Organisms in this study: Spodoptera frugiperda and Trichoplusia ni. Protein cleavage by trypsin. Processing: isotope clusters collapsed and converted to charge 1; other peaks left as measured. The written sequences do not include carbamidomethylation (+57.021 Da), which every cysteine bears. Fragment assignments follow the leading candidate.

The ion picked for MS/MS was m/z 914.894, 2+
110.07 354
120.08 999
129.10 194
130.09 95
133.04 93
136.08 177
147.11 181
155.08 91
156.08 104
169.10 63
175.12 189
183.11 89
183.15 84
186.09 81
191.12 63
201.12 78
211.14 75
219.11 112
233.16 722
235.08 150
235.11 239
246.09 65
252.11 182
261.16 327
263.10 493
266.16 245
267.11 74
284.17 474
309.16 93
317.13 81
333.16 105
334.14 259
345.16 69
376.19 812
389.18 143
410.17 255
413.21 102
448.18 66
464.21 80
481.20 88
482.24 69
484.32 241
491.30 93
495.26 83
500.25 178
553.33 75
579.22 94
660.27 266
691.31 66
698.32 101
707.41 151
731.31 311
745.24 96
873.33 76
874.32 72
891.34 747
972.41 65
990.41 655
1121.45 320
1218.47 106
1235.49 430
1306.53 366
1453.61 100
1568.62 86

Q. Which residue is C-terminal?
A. K, lysine.

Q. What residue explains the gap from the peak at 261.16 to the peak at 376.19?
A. The residue mass of aspartate (D) is 115.03, which matches the gap of 115.03.

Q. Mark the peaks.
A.
* 147.11 = y1 +K
* 284.17 = y2 +H
* 413.21 = y3 +E
* 500.25 = y4 +S
* 660.27 = y5 +C
* 731.31 = y6 +A
* 891.34 = y7 +C
* 990.41 = y8 +V
* 1121.45 = y9 +M
* 1235.49 = y10 +N
* 1306.53 = y11 +A
* 1453.61 = y12 +F
* 1568.62 = y13 +D
* 261.16 = b2 +IF
* 376.19 = b3 +D
* 129.10 = y1-H2O
* 130.09 = y1-NH3
* 266.16 = y2-H2O
* 482.24 = y4-H2O
* 873.33 = y7-H2O
* 874.32 = y7-NH3
* 972.41 = y8-H2O
* 1218.47 = y10-NH3
* 691.31 = b6-NH3
* 233.16 = a2
* 186.09 = int(AN)
* 191.12 = int(FA-CO)
* 219.11 = int(FA)
* 235.11 = int(FD-CO)
* 246.09 = int(NM)
* 263.10 = int(FD)
* 267.11 = int(EH)
* 317.13 = int(ANM)
* 333.16 = int(FAN)
* 334.14 = int(DFA)
* 345.16 = int(NMV)
* 410.17 = int(FDF)
* 448.18 = int(DFAN)
* 110.07 = H immonium
* 120.08 = F immonium
* 133.04 = C(cam) immonium

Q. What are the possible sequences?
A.
  IFDFANMVCACSEHK | 0.99

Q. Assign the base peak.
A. The ion F immonium accounts for m/z 120.08: the immonium ion of phenylalanine.

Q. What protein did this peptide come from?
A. Mucin-5AC isoform X1 (LOC118268661, A0A9R0EAA8, Spodoptera frugiperda), residues 32 to 46 (not unique: other genes encoding it, 1).

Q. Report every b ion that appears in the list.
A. b2 and b3.

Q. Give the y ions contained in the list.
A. y1, y2, y3, y4, y5, y6, y7, y8, y9, y10, y11, y12 and y13.